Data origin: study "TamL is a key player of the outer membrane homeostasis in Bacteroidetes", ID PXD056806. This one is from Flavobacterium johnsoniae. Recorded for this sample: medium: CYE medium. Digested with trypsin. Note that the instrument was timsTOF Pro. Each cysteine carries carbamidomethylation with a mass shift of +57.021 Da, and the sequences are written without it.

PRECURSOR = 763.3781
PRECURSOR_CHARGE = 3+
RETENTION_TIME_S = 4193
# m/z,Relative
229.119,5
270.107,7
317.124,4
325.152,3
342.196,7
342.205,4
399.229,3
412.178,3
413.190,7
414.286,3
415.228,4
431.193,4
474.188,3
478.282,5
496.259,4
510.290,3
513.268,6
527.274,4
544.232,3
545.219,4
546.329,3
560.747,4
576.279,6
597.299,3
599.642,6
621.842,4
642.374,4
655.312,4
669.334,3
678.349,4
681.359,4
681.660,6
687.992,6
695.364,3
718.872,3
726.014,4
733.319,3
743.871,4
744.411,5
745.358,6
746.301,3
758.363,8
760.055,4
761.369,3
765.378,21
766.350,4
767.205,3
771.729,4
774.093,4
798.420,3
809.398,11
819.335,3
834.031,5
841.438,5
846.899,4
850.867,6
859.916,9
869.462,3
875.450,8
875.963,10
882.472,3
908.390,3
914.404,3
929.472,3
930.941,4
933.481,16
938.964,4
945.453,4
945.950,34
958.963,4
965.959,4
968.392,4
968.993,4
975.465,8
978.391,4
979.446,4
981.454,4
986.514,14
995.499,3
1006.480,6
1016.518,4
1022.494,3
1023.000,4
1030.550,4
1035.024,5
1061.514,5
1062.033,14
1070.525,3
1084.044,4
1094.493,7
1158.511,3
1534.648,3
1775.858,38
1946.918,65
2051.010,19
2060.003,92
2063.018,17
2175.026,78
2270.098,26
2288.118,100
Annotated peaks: 229.119 is b2 | 342.205 is b3 | 399.229 is b4 | 510.290 is y4 | 513.268 is b5 | 621.842 is y10^2+ | 743.871 is y12^2+ | 809.398 is y13^2+ | 859.916 is y14^2+ | 914.404 is b9-17 | 945.453 is y16^2+ | 981.454 is b18-17^2+ | 986.514 is y8 | 1775.858 is y15 | 1946.918 is y17 | 2060.003 is y18 | 2175.026 is y19 | 2288.118 is prec
Peptide: IDLGNGTMEDQKFELSSIYK
Estimated probability: 0.99
Formula: C100H158N24O35S | Monoisotopic mass: 2287.1042 Da | Precursor error: +3.6 ppm | Explained intensity: 49% | Backbone bonds with an ion: 11 of 19 | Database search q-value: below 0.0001 | Protein match: Copper homeostasis protein (Lipoprotein) (SAMN05444388_11276, A0A1M5TX98) | Protein positions: 67-86 | Neutral mass: 2287.112 Da | Order not fixed by the main ion series: E9-D10, Q11-K12, F13-S16, S17-K20